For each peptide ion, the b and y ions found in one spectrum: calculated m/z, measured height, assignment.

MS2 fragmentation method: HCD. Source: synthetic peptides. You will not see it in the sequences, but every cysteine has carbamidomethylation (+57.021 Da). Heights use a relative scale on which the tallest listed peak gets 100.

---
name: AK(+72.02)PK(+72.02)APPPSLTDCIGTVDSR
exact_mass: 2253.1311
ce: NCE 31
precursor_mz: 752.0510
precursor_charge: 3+
peaks:
  175.119: 63  # y1
  262.151: 74  # y2
  272.160: 71  # b2
  285.168: 3  # b4++
  369.213: 76  # b3
  374.203: 4  # y7++
  377.178: 24  # y3
  417.740: 29  # b7++
  466.266: 18  # b8++
  476.246: 9  # y4
  509.782: 13  # b9++
  562.256: 2  # y10++
  569.329: 28  # b4
  577.294: 18  # y5
  634.315: 100  # y6
  640.366: 83  # b5
  674.361: 5  # b12++
  737.419: 10  # b6
  747.400: 40  # y7
  807.893: 15  # y15++
  843.412: 6  # y16++
  997.001: 12  # b18++
  1018.557: 16  # b9
  1131.641: 2  # b10
  1232.688: 3  # b11
  1347.715: 1  # b12

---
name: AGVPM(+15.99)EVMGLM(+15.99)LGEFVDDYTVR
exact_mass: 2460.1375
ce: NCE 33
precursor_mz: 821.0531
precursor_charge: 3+
peaks:
  129.066: 2  # b2
  175.119: 20  # y1
  228.134: 8  # b3
  274.187: 8  # y2
  325.187: 2  # b4
  327.166: 5  # y5++
  375.235: 11  # y3
  472.222: 4  # b5
  507.748: 2  # y8++
  538.298: 48  # y4
  572.269: 1  # y9++
  601.265: 7  # b6
  653.325: 47  # y5
  700.333: 12  # b7
  768.352: 100  # y6
  831.374: 8  # b8
  867.421: 77  # y7
  888.395: 21  # b9
  1001.479: 18  # b10
  1014.489: 79  # y8
  1143.532: 35  # y9
  1148.515: 24  # b11
  1200.553: 92  # y10
  1261.599: 4  # b12
  1313.637: 33  # y11
  1318.620: 2  # b13
  1447.663: 6  # b14
  1460.673: 2  # y12

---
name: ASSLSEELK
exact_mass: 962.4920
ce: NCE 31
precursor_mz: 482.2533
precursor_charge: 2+
peaks:
  147.113: 79  # y1
  159.076: 62  # b2
  260.197: 25  # y2
  303.161: 2  # y5++
  359.703: 6  # y6++
  389.239: 20  # y3
  403.219: 5  # y7++
  446.735: 4  # y8++
  518.282: 8  # y4
  605.314: 100  # y5
  704.310: 4  # b7
  718.398: 30  # y6
  805.430: 90  # y7
  892.462: 18  # y8

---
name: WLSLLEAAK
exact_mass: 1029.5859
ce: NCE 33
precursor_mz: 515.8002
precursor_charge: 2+
peaks:
  147.113: 12  # y1
  218.150: 9  # y2
  289.187: 23  # y3
  300.171: 8  # b2
  387.203: 4  # b3
  418.230: 16  # y4
  531.314: 13  # y5
  644.398: 16  # y6
  731.430: 100  # y7
  844.514: 37  # y8

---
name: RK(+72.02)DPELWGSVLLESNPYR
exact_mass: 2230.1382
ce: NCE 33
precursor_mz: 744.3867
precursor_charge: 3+
peaks:
  175.119: 100  # y1
  338.182: 6  # y2
  435.235: 19  # y3
  472.251: 41  # b3
  499.259: 17  # b7++
  527.769: 8  # b8++
  549.278: 14  # y4
  571.285: 6  # b9++
  636.310: 38  # y5
  698.347: 29  # b5
  765.353: 81  # y6
  811.431: 84  # b6
  878.437: 55  # y7
  880.454: 15  # y15++
  991.521: 47  # y8
  997.510: 17  # b7
  1141.564: 17  # b9
  1234.643: 13  # y11
  1240.632: 15  # b10